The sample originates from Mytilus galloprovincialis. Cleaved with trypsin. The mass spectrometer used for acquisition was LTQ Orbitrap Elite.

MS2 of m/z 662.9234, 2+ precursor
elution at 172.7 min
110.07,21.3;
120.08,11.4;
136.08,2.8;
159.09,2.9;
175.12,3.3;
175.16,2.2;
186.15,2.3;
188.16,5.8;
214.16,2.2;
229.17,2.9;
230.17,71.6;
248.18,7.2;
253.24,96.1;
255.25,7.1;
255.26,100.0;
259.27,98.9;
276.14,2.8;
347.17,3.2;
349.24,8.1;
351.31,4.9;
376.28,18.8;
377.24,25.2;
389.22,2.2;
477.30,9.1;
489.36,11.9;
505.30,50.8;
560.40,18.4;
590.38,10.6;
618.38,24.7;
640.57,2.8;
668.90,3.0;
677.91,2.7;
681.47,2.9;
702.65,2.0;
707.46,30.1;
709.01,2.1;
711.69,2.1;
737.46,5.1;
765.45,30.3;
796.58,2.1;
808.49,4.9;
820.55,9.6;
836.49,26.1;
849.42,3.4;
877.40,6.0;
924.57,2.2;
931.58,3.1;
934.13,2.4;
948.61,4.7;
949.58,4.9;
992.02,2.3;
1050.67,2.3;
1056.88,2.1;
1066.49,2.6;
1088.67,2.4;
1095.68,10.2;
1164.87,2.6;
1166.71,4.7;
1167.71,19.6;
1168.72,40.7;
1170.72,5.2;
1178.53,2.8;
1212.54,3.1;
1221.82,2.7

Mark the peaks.
- Imm-F, 120.08
- cleaved tag, 230.17
- a1, 349.24
- y1, 376.28
- b1, 377.24
- internal QIF, 389.22
- a2, 477.30
- y2, 489.36
- b2, 505.30
- y3, 560.40
- a3, 590.38
- b3, 618.38
- y4, 707.46
- a4, 737.46
- b4, 765.45
- a5, 808.49
- y5, 820.55
- b5, 836.49
- y6, 948.61
- b6, 949.58

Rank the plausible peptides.
- (+229.16)-FQIFALK(+229.16) (prob. 99%)